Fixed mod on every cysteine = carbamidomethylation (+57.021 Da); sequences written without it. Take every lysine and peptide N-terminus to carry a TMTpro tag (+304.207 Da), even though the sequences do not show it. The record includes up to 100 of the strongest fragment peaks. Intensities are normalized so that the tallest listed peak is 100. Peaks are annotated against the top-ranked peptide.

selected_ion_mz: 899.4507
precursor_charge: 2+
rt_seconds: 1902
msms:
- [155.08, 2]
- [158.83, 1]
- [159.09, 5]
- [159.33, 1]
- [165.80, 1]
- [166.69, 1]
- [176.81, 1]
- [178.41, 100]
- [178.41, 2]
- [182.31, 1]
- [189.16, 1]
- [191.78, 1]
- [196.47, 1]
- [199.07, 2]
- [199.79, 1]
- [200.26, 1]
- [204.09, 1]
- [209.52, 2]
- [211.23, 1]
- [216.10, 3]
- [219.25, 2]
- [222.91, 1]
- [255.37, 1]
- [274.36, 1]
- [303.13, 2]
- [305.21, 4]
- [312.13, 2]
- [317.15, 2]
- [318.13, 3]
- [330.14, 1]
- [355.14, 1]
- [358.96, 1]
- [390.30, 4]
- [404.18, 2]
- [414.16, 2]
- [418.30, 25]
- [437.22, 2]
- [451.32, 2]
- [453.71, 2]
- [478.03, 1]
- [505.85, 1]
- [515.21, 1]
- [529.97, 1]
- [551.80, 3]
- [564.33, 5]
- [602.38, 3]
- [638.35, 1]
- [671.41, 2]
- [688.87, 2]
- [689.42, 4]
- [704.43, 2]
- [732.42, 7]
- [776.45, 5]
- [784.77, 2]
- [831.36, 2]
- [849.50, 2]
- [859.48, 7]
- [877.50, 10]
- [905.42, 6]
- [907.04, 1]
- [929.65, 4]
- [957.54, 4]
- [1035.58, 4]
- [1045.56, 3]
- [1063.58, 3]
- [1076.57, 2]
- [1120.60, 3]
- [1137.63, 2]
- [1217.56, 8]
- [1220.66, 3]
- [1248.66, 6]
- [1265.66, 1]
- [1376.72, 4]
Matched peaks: b1 +L (418.30); b3 +PS (602.38); b4 +S (689.42); b5 +S (776.45); b6 +T (877.50); b7 +W (1063.58); b8 +G (1120.60); b9 +Q (1248.66); b10 +Q (1376.72); y3-H2O (317.15); y3-NH3 (318.13); y4-H2O (404.18); b4-H2O (671.41); b6-H2O (859.48); b7-H2O (1045.56); a1 (390.30); a6 (849.50); a7 (1035.58); a9 (1220.66); int SNT (303.13); int QSN-H2O (312.13); int QSN (330.14); immonium W (159.09); cleaved tag (305.21)
Peptide candidates:
- LPSSSTWGQQSNTT	confident, 99%
Backbone bonds with an ion: 9 of 13
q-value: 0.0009
From protein: GRB10-interacting GYF protein 2 (GIGYF2, Q6Y7W6)
Protein positions: 923-936
Neutral mass: 1796.887 Da
Residues the ladder does not order: P2-S3, S11-T14

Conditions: The sample was prepared from Homo sapiens. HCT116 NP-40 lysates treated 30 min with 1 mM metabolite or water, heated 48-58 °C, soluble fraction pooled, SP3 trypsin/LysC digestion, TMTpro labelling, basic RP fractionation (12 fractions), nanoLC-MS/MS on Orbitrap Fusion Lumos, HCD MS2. Conditions of this sample: strain: HCT116; material: cell lysate; extract: soluble fraction after 48-58 °C heat gradient; multiplexed treatments: water control, O-acetyl-ADP-ribose, ADP-ribose, nicotinamide, NAD, AMP (1 mM each). Cleavage enzyme: trypsin. Instrument = Orbitrap Fusion Lumos; fragmentation = HCD.